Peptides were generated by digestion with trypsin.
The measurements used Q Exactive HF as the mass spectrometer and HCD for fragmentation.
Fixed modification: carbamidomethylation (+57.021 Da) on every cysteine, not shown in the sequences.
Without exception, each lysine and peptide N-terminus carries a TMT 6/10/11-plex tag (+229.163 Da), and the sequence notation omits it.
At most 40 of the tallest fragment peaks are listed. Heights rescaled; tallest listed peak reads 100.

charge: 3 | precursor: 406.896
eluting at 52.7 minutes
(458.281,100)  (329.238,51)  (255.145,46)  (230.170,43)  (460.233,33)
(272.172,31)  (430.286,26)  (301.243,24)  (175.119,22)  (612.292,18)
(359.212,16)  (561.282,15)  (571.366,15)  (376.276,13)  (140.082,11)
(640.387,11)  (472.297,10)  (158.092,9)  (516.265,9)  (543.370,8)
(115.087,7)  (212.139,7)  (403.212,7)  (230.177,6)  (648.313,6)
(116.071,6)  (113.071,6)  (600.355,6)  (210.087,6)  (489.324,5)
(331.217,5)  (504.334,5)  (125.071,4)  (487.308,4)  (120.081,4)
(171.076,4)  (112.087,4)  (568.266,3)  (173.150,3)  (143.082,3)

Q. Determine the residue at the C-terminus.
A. That is arginine (R).

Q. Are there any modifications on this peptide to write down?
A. The answer is no.

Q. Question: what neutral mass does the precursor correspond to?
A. The value is 1217.666 Da, the product of (m/z − 1.00728) and 3.

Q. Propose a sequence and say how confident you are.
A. VELSTGMPR (0.99)

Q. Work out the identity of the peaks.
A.
  175.119 y1+
  272.172 y2+
  403.212 y3+
  460.233 y4+
  561.282 y5+
  648.313 y6+
  329.238 b1+
  458.281 b2+
  571.366 b3+
  158.092 y1-NH3+
  255.145 y2-NH3+
  640.387 b4-H2O+
  301.243 a1+
  430.286 a2+
  543.370 a3+
  112.087 immonium R-NH3
  230.170 whole tag

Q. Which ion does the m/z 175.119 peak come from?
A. The peak at m/z 175.119 is y1+: the last residue (R), charge 1+.